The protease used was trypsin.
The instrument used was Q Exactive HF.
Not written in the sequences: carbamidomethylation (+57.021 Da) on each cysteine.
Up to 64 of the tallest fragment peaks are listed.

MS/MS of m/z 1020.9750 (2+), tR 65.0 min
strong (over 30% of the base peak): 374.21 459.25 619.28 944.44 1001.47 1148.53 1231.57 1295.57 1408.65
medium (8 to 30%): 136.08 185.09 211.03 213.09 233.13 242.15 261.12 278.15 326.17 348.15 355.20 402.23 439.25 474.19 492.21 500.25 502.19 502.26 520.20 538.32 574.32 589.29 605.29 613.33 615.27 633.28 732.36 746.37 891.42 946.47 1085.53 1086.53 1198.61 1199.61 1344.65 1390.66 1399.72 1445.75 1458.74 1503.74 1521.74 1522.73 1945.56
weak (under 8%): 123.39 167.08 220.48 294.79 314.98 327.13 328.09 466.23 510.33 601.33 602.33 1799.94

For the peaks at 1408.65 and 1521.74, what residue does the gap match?
The separation is 113.09, consistent with leucine or isoleucine (L/I) at residue mass 113.08.

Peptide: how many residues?
It contains 19 residues.

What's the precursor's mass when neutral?
The m/z less the proton mass (1.00728), all multiplied by 2, is 2039.935 Da.

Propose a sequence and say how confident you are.
1) GDSPYLIM[Oxidation]FGPDICGPGTK, 0.99

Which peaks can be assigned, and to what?
1001.47,y10
1295.57,y12
1148.53,y11
944.44,y9
619.28,y6
374.21,int(PYL)
459.25,y5
1408.65,y13
1231.57,y12-CH4SO
1344.65,y13-CH4SO
261.12,int(PY)
891.42,y16(2+)
633.28,b6
326.17,int(PDI)
402.23,y4
732.36,y7
1390.66,y13-H2O
615.27,b6-H2O
233.13,int(PY-CO)
1503.74,y14-H2O
520.20,b5
1522.73,y14+i
746.37,b7
605.29,a6
348.15,int(SPY)
136.08,Imm-Y
1521.74,y14
502.19,b5-H2O
185.09,int(SP)
492.21,a5
213.09,int(PD)
167.08,int(SP-H2O)

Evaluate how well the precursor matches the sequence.
The m/z should be 1020.9739 in theory, so the error is +1.1 ppm.

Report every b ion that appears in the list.
b5, b6 and b7.